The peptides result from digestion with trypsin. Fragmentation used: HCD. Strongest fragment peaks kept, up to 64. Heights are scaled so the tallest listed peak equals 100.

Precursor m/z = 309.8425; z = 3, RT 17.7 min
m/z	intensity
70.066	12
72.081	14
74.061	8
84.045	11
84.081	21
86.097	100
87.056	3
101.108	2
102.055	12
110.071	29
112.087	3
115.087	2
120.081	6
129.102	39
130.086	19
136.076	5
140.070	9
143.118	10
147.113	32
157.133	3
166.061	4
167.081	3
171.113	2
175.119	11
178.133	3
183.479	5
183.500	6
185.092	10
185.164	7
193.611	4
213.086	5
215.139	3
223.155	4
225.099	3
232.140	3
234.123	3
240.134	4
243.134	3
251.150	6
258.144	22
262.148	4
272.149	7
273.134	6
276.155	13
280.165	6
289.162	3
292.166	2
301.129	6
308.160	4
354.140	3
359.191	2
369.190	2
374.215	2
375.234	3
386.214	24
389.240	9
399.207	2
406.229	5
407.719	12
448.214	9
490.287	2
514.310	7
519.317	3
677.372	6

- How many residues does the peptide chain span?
  Number of residues: 7.

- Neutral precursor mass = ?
  A neutral mass of 926.506 Da follows from (m/z − 1.00728) × 3.

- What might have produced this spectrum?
  1) LHYKPNR	near certain, 99%

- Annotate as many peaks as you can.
  175.119 y1 +R, 289.162 y2 +N, 386.214 y3 +P, 193.611 y3^2+, 514.310 y4 +K, 677.372 y5 +Y, 407.719 y6^2+ +H, 272.149 y6^3+, 251.150 b2 +LH, 369.190 y3-17, 399.207 y6-17^2+, 223.155 a2, 70.066 imm(P), 84.081 imm(K-17), 86.097 imm(L/I), 87.056 imm(N), 101.108 imm(K), 110.071 imm(H), 112.087 imm(R-17), 136.076 imm(Y)